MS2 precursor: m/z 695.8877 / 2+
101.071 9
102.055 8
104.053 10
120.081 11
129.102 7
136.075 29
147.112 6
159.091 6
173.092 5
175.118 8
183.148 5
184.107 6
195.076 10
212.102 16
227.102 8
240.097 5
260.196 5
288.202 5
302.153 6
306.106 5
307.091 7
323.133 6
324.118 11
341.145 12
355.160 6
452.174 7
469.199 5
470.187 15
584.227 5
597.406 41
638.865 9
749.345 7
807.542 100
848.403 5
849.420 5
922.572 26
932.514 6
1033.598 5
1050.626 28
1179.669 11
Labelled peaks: y1 +R (175.118) | y2 +L (288.202) | y5 +PLV (597.406) | y7 +PI (807.542) | y8 +D (922.572) | y9 +Q (1050.626) | y10 +E (1179.669) | y11(2+) +P (638.865) | b2 +NP (212.102) | b3 +E (341.145) | b4 +Q (469.199) | b5 +D (584.227) | y9-17 (1033.598) | b2-17 (195.076) | b3-18 (323.133) | b3-17 (324.118) | b4-17 (452.174) | a2 (184.107) | internal PE (227.102) | internal PEQ (355.160) | internal PEQD (470.187) | imm Q (101.071) | imm E (102.055)
Sequence: NPEQDPIPLVLR (very strong, 99%)
Modified residues: none
Calculated mass: 1389.7616 Da
Matched intensity: 73%
Cleavages seen: 8 of 11
Protein's organism: Canis lupus
Precursor neutral mass: 1389.761 Da

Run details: Sample source (organism): Canis lupus lupus. Conditions of this sample: material: periodontal ligament stem cells. The digesting enzyme was trypsin. The spectra were recorded on Q Exactive.